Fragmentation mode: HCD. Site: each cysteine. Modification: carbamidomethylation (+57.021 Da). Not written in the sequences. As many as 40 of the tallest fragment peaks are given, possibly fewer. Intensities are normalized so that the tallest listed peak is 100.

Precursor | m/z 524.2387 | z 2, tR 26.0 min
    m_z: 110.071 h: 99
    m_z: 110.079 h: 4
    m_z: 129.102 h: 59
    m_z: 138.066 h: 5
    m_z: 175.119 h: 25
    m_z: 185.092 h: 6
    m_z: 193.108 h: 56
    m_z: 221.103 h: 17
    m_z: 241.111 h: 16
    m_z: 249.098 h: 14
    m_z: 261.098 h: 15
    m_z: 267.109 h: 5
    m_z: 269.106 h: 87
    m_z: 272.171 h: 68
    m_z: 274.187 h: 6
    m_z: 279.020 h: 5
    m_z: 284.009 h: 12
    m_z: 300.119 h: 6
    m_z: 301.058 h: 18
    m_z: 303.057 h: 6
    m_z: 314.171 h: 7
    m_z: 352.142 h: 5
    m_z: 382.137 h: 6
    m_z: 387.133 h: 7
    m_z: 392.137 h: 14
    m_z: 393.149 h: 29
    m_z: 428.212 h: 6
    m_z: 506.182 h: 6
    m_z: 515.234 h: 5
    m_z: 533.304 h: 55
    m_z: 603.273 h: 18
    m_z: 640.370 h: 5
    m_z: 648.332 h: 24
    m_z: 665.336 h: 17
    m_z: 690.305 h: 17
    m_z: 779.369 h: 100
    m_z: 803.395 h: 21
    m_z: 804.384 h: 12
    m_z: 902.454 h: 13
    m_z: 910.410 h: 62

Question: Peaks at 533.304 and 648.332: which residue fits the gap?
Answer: Taking the difference yields 115.028, in agreement with aspartate (D), residue mass 115.027.

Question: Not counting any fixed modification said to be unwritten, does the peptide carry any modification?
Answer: No modification to report.

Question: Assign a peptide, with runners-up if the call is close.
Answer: HMMDGVTTR
Posterior probability: 99%

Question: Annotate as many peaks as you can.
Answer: 175.12: y1+ | 533.30: y5+ | 648.33: y6+ | 779.37: y7+ | 910.41: y8+ | 269.11: b2+ | 382.14: b3-H2O+ | 241.11: a2+ | 515.23: precursor-H2O++ | 110.07: imm H

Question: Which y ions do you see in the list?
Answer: y1, y5, y6, y7 and y8.

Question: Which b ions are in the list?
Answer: b2.

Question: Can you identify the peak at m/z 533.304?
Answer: The peak at m/z 533.304 is the ion y5+, which here means the last 5 residues (GVTTR), charge 1+.